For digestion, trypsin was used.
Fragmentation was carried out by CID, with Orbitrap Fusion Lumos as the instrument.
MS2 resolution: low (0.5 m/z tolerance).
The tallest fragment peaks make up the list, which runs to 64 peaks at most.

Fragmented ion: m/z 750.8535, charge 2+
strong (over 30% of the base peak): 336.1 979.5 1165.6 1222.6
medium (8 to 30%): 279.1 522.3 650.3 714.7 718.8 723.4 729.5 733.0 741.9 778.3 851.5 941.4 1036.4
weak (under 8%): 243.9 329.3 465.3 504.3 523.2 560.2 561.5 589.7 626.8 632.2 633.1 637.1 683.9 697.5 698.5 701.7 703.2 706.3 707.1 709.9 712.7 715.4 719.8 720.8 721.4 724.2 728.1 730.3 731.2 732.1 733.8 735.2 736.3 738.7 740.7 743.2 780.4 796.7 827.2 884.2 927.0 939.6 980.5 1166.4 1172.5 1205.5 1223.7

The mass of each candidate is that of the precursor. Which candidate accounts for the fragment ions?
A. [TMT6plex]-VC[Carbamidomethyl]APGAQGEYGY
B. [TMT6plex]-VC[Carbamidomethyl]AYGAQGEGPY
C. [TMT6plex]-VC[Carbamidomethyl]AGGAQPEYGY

B, peptide [TMT6plex]-VC[Carbamidomethyl]AYGAQGEGPY. Matches among the b and y ions: 5 for A, 18 for B and 6 for C.

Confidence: 0.99
Peak labels: y2 279.1; y3 336.1; y4 465.3; y5 522.3; y6 650.3; y7 721.4; y8 778.3; y9 941.4; y11 1172.5; b1 329.3; b3 560.2; b4 723.4; b5 780.4; b6 851.5; b7 979.5; b8 1036.4; b9 1165.6; b10 1222.6; y5-H2O 504.3; b10-NH3 1205.5; prec-H2O 2+ 741.9; y5 13C 523.2; b7 13C 980.5; b9 13C 1166.4; b10 13C 1223.7